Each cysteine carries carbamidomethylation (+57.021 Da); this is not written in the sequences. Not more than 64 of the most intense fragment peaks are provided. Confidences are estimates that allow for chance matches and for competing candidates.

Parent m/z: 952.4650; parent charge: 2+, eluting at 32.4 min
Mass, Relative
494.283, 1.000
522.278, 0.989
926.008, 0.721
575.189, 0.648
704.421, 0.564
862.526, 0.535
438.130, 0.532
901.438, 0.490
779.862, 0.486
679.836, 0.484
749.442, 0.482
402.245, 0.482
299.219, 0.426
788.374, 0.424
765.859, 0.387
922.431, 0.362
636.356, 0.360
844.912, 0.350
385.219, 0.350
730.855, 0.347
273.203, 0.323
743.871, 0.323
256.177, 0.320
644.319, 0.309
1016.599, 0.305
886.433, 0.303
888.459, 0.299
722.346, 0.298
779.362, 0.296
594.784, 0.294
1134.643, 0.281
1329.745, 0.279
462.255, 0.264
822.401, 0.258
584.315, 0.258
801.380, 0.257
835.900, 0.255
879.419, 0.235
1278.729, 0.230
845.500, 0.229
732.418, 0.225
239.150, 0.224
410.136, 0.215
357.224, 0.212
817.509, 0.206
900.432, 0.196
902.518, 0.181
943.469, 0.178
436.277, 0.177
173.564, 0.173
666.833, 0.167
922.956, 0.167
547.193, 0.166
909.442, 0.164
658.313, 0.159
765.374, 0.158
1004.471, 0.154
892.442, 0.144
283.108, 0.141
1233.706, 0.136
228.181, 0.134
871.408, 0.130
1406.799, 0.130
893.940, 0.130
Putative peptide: VREHPILGPYVQDLSK with an iron(III) ion in place of three protons (+52.911 Da); the site is not settled [0.90]
Protein match: Kinesin-like protein KIF1C (KIF1C, O43896); Position in protein: 168-183
Ions assigned: {"494.283": "a4", "522.278": "b4", "704.421": "a6", "779.862": "b13(2+) isotope", "385.219": "b3", "256.177": "b2", "779.362": "b13(2+)", "835.900": "b14(2+)", "879.419": "b15(2+)", "845.500": "b7", "732.418": "b6", "239.150": "b2-NH3", "357.224": "a3", "817.509": "a7", "902.518": "b8", "943.469": "prec-H2O(2+)", "228.181": "a2", "893.940": "y15-H2O(2+)"}

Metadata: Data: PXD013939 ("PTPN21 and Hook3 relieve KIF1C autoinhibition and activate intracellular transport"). The sample is from Homo sapiens. The sample: material: purified recombinant KIF1C-GFP; treatment: none (KIF1C alone); salt: 500 mM NaCl. Peptides were generated by digestion with trypsin. Spectra from Orbitrap Fusion.